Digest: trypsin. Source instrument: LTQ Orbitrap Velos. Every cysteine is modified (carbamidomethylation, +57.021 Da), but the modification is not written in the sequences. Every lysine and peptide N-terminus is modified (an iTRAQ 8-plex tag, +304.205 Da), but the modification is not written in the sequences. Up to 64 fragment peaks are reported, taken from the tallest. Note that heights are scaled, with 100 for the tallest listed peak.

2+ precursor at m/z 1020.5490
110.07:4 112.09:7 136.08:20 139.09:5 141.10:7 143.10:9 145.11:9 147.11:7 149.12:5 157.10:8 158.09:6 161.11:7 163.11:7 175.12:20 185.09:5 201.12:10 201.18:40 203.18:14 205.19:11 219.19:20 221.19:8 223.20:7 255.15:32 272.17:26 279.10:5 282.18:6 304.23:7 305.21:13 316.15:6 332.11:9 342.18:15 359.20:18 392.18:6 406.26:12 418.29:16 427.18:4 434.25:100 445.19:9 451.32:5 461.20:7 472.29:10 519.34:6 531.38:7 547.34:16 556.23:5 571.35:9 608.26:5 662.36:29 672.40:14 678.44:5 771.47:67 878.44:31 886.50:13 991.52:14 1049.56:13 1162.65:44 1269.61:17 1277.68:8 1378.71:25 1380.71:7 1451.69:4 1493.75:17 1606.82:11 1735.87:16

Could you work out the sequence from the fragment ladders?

From precursor m/z 1020.5490 and charge 2+, the neutral mass comes to 2039.083 Da.

For the y series, read from the C-terminus and start from water plus a proton (19.018):
y1 175.12: +156.10 = R
y2 272.17: +97.05 = P
y3 359.20: +87.03 = S
y4 472.29: +113.09 = L/I
y5 571.35: +99.06 = V
y6 672.40: +101.05 = T
y7 771.47: +99.07 = V
y8 886.50: +115.03 = D
y9 1049.56: +163.06 = Y
y10 1162.65: +113.09 = L/I
y11 1277.68: +115.03 = D
y12 1378.71: +101.03 = T
y13 1493.75: +115.04 = D
y14 1606.82: +113.07 = L/I
Delta (MH+ - last y): 433.27 = E with the terminal +304.21

b series, reading in from the N-terminus, initial value a proton (1.007):
b1 434.25: +433.24 = E with the terminal +304.21
b2 547.34: +113.09 = L/I
b3 662.36: +115.02 = D
b5 878.44: +216.08 = a gap that may be D + T, or E + S (this step gives no order)
b6 991.52: +113.08 = L/I
b8 1269.61: +278.09 = a gap that may be D + Y, or F + M, or M + M(+15.99) (this step gives no order)

The matched sequence, EIDTDLYDVTVISPR, has a theoretical mass of 2039.073 Da. The steps do not tell L from I, so the letters chosen there are not shown by the ladders.

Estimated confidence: secure, 99%
Matched peaks: 434.25 b1+, 771.47 y7+, 1162.65 y10+, 255.15 y2-NH3+, 878.44 b5+, 662.36 b3+, 272.17 y2+, 1378.71 y12+, 175.12 y1+, 136.08 immonium Y, 359.20 y3+, 1493.75 y13+, 1269.61 b8+, 547.34 b2+, 342.18 y3-NH3+, 991.52 b6+, 672.40 y6+, 1049.56 y9+, 886.50 y8+, 305.21 intact tag, 406.26 a1+, 1606.82 y14+, 201.12 internal VT, 472.29 y4+, 571.35 y5+, 445.19 internal IDTD, 332.11 internal DTD, 1277.68 y11+, 157.10 internal SP-CO, 112.09 immonium R-NH3, 519.34 a2+, 158.09 y1-NH3+, 316.15 internal DVT, 392.18 internal DLY, 279.10 internal YD, 185.09 internal SP